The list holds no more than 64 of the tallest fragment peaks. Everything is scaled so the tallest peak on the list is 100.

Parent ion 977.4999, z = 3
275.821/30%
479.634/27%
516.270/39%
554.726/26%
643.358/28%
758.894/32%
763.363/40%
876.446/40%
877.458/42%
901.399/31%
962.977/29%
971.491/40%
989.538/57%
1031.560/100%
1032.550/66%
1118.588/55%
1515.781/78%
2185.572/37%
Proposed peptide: SFGDKDLILPNGGTPAGTASPASSSSLLNR
Estimated probability: 0.60
Fragment assignments:
275.821/30% <n/a>
479.634/27% <n/a>
516.270/39% <y10++>
554.726/26% <n/a>
643.358/28% <n/a>
758.894/32% <n/a>
763.363/40% <b7>
876.446/40% <b8>
877.458/42% <n/a>
901.399/31% <n/a>
962.977/29% <y21-NH3++>
971.491/40% <y21++>
989.538/57% <b9>
1031.560/100% <y10>
1032.550/66% <n/a>
1118.588/55% <y11>
1515.781/78% <y16>
2185.572/37% <n/a>

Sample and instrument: The sample was prepared from Mus musculus. The digest was prepared with trypsin. Instrument used: Orbitrap Exploris 480. Fragmentation used: HCD.